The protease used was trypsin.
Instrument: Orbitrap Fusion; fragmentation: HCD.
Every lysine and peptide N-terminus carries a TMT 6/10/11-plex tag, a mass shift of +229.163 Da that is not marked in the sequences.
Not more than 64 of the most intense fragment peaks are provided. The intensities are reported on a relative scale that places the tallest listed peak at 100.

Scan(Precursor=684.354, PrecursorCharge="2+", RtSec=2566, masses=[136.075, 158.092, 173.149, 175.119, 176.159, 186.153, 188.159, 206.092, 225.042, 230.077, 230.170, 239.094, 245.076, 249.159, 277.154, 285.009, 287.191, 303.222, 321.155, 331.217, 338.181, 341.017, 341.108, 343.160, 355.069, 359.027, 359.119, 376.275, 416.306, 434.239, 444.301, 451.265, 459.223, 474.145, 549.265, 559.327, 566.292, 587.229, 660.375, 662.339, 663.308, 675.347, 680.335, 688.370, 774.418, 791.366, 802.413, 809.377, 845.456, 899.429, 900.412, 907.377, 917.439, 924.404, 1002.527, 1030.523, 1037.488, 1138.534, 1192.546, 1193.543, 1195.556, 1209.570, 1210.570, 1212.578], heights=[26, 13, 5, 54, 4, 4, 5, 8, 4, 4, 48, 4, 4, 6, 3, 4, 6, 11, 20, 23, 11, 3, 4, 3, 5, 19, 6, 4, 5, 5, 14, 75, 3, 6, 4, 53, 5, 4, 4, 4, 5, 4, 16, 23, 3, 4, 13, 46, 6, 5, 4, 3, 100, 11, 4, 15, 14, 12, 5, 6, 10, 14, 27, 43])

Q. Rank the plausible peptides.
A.
* TLDENDLYR, probability 99%

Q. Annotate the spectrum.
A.
ion	m/z
immonium Y	136.075
y1-NH3+	158.092
y1+	175.119
internal-ND	230.077
tag ion	230.170
internal-DE	245.076
internal-LY-CO	249.159
internal-LY	277.154
a1+	303.222
y2-NH3+	321.155
b1+	331.217
y2+	338.181
internal-DEN-H2O	341.108
internal-NDL	343.160
internal-DEN	359.119
a2+	416.306
y3-NH3+	434.239
b2+	444.301
y3+	451.265
internal-DEND	474.145
y4-NH3+	549.265
b3+	559.327
y4+	566.292
a4+	660.375
y5-NH3+	663.308
prec-H2O++	675.347
y5+	680.335
b4+	688.370
a5+	774.418
y6-H2O+	791.366
b5+	802.413
y6+	809.377
b6-H2O+	899.429
b6-NH3+	900.412
y7-NH3+	907.377
b6+	917.439
y7+	924.404
a7+	1002.527
b7+	1030.523
y8+	1037.488

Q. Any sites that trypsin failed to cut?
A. None present.

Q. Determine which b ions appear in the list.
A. b1, b2, b3, b4, b5, b6 and b7.

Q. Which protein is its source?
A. Multidrug resistance protein 5, isoform E (Mrp5, A0A0B4KGI0), residues 39 to 47.

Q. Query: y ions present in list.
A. y1, y2, y3, y4, y5, y6, y7 and y8.